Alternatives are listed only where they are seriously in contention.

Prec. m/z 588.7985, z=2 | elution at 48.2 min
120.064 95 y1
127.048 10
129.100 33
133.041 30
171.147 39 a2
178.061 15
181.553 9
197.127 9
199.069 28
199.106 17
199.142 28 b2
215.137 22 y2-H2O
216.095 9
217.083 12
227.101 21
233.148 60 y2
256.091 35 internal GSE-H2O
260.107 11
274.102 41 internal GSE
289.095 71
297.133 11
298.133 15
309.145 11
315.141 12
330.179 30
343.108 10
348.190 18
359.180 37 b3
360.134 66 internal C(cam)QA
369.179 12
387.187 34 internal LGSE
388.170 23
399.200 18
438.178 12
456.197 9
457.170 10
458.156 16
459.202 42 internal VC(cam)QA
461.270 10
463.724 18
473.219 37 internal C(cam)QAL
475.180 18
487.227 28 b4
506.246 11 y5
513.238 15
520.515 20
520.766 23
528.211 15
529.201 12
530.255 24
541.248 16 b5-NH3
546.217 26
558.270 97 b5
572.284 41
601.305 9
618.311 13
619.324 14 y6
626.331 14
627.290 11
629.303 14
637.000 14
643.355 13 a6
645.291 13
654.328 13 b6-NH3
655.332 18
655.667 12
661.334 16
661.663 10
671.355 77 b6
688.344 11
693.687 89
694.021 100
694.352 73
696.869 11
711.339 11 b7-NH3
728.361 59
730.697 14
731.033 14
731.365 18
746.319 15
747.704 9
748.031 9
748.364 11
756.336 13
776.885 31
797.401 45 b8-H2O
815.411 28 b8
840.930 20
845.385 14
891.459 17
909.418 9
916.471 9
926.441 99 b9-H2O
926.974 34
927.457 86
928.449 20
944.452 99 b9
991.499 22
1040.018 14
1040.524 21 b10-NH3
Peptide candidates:
* VVC(cam)QALGSEIT 0.99
PTMs: carbamidomethylation on C3
Formula: C49H85N13O18S
Monoisotopic mass: 1175.5856 Da
Mass error: -2.7 ppm
Share of listed intensity explained: 41%
Backbone bonds with an ion: 8 of 10
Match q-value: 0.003
Precursor neutral mass: 1175.582 Da
Residues the ladder does not order: G7-S8

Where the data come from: The sample under study is from Homo sapiens. The peptides were measured without protease digestion. MS2 spectra: HCD, acquired on Orbitrap Eclipse.